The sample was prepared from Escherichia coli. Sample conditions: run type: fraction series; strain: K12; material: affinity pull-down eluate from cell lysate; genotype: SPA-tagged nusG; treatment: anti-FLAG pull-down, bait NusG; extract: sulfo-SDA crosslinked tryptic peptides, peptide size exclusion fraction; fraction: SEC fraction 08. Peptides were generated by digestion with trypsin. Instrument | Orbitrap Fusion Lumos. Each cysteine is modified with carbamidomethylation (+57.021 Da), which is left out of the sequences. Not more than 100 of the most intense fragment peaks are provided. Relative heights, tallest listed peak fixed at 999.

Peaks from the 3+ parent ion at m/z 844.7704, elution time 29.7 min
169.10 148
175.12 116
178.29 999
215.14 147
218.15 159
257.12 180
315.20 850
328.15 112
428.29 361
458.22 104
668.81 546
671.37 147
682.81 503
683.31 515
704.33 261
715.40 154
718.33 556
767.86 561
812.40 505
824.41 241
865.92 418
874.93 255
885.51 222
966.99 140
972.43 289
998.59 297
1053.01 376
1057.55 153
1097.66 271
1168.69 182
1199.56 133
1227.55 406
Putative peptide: VRQQQGDCPTGHAVITLAGDLPAK
How sure: firm, 99%
Modifications: only the fixed ones | Molecular formula: C107H178N34O35S | Calculated mass: 2531.2915 Da | Precursor mass error: -0.8 ppm | Matched intensity: 76% | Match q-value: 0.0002 | Organism: Escherichia coli | Observed mass: 2531.289 Da | Order taken from the database: V1-D7, P9-G11, G19-D20, A23-K24
Fragment annotation:
218.15 y(2)
315.20 y(3)
428.29 y(4)
671.37 y(7)
885.51 y(9)
998.59 y(10)
1097.66 y(11)
1168.69 y(12)
812.40 b(7)
972.43 b(8)
1227.55 b(11)
682.81 b(12)^2
718.33 b(13)^2
767.86 b(14)^2
824.41 b(15)^2
874.93 b(16)^2
966.99 b(18)^2
1053.01 b(20)^2
865.92 b(16)-18^2
1199.56 a(11)
169.10 int(PA)
215.14 int(IT)
257.12 int(QQ)
683.31 b(12)^2 isotope